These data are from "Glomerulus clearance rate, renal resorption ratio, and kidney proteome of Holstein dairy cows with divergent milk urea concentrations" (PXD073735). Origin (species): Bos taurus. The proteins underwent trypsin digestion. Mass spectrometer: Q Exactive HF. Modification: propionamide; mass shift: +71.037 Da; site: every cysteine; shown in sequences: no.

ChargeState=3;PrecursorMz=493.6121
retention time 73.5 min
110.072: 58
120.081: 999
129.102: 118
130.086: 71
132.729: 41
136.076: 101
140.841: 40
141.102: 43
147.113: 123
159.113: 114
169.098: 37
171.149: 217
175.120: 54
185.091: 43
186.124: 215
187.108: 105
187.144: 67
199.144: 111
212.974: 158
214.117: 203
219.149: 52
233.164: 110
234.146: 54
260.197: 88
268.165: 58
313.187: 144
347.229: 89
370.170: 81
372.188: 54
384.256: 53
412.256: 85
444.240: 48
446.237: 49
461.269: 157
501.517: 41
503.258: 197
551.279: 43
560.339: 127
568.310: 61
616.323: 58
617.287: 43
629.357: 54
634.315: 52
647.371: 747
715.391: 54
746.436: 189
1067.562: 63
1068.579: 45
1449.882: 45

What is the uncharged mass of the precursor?
(m/z − 1.00728) × 3 = 1477.814 Da.

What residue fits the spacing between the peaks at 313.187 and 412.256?
Observed difference: 99.069. Matching residue: valine (V). Residue mass: 99.068.

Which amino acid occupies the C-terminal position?
Lysine (K).

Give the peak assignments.
Imm-F at 120.081 | y1-H2O at 129.102 | y1-NH3 at 130.086 | y1 at 147.113 | int VS-CO at 159.113 | int VS-H2O at 169.098 | a2 at 171.149 | int VN-CO at 186.124 | int VS at 187.108 | b2 at 199.144 | int VN at 214.117 | y2 at 260.197 | b3 at 313.187 | y3 at 347.229 | b4 at 412.256 | y4-NH3 at 444.240 | y4 at 461.269 | y5 at 560.339 | b6-H2O at 568.310 | y6-H2O at 629.357 | y6 at 647.371 | y7 at 746.436 | y10 at 1067.562

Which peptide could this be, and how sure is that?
{"VVNVSSFVSVNSLK": 0.99}